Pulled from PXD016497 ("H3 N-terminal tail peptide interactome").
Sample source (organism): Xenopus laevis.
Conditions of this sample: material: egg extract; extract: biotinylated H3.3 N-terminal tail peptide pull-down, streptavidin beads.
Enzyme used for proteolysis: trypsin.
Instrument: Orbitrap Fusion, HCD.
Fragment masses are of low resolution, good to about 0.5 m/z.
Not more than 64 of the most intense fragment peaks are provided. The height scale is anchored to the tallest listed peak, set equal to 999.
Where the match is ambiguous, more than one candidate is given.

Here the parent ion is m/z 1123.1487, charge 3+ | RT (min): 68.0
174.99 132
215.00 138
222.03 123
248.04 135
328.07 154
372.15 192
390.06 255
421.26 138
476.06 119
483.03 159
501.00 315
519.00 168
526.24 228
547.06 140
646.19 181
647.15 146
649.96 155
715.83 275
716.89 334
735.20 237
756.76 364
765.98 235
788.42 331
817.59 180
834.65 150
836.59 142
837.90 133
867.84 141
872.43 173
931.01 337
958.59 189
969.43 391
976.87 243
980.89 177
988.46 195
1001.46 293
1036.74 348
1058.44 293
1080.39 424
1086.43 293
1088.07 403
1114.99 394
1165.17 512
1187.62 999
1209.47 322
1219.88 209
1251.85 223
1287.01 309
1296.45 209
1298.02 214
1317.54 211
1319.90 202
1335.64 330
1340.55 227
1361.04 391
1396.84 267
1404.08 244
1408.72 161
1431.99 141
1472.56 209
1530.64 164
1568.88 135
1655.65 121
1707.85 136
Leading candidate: [+42.0106]-MDTEQSMEGQTQVSENPHSEYGLTENVER
Confidence: 0.99
Modified residues: acetylation on the N-terminus | Chemical formula: C136H211N39O57S2 | Calculated mass: 3366.4252 Da | Intensity explained: 36% | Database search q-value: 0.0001 | Precursor neutral mass: 3366.424 Da | Order not shown by the fragments: M1-T3, Q10-Q12, S14-N16, P17-H18, Y21-T24, E25-E28
Fragment ions:
ion	m/z
y1 +R	174.99
y5	646.19
y9	1080.39
y10 +E	1209.47
y11 +S	1296.45
y13 +PH	1530.64
y13 2+	765.98
y16 2+ +SEN	931.01
y17 2+ +V	980.89
y21 2+	1187.62
y22 2+ +E	1251.85
y23 2+ +M	1317.54
y24 2+ +S	1361.04
b3 +[+42.0106]-MDT	390.06
b4 +E	519.00
b9 2+	526.24
b18 2+	1036.74
b3-H2O	372.15
b4-H2O	501.00